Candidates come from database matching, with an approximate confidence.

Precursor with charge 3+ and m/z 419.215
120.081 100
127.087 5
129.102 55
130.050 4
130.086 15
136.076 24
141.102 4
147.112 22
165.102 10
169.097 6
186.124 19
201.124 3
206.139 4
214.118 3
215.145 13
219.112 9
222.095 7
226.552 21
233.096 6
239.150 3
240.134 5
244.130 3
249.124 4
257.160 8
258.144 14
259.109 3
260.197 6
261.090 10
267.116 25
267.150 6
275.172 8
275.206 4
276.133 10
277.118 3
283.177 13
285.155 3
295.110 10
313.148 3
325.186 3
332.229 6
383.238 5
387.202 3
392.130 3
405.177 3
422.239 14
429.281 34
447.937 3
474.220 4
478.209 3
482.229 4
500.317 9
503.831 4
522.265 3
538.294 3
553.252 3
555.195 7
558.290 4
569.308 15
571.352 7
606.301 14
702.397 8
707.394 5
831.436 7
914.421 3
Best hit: NVKDTEFFQK
Confidence: 99%
Close rivals: -
Formula: C57H86N14O18; Monoisotopic mass: 1254.6245 Da; Intensity explained: 45%; Bond coverage: 7 of 9
Matched peaks:
ion	m/z
F immonium	120.081
y1-H2O	129.102
y1	147.112
a2	186.124
y1-NH3	130.086
y4	569.308
y2-NH3	258.144
y3	422.239
y2-H2O	257.160
y2	275.172
b5	558.290
b8-H2O++	482.229
internal KDTE	474.220
b2	214.118
y7	914.421
y4++	285.155
b3-NH3	325.186

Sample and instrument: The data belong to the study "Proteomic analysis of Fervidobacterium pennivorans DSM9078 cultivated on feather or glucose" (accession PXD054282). The sample was taken from Fervidobacterium pennivorans DSM 9078. Sample conditions: strain: DSM 9078; genome: CP003260. enzyme=trypsin. The instrument used was Orbitrap Exploris 480.